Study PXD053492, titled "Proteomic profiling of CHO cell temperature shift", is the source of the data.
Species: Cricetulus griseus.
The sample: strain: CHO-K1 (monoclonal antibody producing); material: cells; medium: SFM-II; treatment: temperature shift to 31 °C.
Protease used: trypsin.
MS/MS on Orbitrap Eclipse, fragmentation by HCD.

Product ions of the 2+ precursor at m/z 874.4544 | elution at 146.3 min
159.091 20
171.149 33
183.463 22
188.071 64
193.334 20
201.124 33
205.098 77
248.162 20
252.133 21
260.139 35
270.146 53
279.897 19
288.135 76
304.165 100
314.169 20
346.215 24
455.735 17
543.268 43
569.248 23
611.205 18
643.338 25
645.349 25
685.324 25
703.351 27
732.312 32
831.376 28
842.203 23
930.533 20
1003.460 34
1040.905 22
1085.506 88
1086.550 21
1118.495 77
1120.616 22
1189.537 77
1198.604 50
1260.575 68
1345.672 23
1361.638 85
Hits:
- TWITNSPVADLFVVW: very high, 99%
Calculated mass: 1746.8981 Da
Precursor mass error: -2.2 ppm
Cleavages seen: 7 of 14
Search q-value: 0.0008
Peptide ends: one end was not made by the enzyme
Order not fixed by the main ion series: T1-W2, I3-S6, P7-D10
What each peak is: 304.165 y2; 1085.506 b10; 205.098 y1; 288.135 b2; 1198.604 b11; 260.139 a2; 703.351 b6; 685.324 b6-18; 1345.672 b12; 159.091 imm W